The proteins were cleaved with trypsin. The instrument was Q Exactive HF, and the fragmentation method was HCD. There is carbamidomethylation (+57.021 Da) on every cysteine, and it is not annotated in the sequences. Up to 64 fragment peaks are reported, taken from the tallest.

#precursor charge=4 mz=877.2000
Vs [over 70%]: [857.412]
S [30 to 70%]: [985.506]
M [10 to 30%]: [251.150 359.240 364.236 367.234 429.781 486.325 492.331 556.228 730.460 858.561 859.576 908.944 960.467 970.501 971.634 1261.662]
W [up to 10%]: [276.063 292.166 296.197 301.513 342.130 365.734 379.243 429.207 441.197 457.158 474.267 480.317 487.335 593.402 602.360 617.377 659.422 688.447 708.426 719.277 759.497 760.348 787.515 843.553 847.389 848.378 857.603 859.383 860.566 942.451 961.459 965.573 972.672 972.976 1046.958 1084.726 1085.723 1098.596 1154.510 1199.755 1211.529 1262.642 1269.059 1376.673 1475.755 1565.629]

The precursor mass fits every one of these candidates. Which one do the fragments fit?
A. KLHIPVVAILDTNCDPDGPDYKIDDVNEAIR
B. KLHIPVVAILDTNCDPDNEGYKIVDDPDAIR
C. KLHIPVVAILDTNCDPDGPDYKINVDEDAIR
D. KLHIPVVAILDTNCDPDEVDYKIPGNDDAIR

Candidate D. Counting the matched b and y ions gives 13 for A, 14 for B, 14 for C and 22 for D.

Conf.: 99%
Assigned peaks: {"y8": 857.412, "b8++": 429.781, "y9": 970.501, "internal LH": 251.150, "b8": 858.561, "internal LHI": 364.236, "b4": 492.331, "b9": 971.634, "y16++": 908.944, "b9++": 486.325, "y3": 359.240, "y11": 1261.662, "internal PVVA": 367.234, "internal PDEVD": 556.228, "y10": 1098.596, "internal PVVAI": 480.317, "y12": 1376.673, "b7": 787.515, "y4": 474.267, "internal PVV": 296.197, "internal PDEV": 441.197, "y8++": 429.207, "internal PDE": 342.130, "y7": 760.348, "internal CD": 276.063, "internal PVVAIL": 593.402, "b6": 688.447, "b10 iso1": 1085.723, "internal YK": 292.166, "y21++": 1211.529, "b3": 379.243, "b10": 1084.726, "b11": 1199.755, "internal DPDE": 457.158, "y13": 1475.755}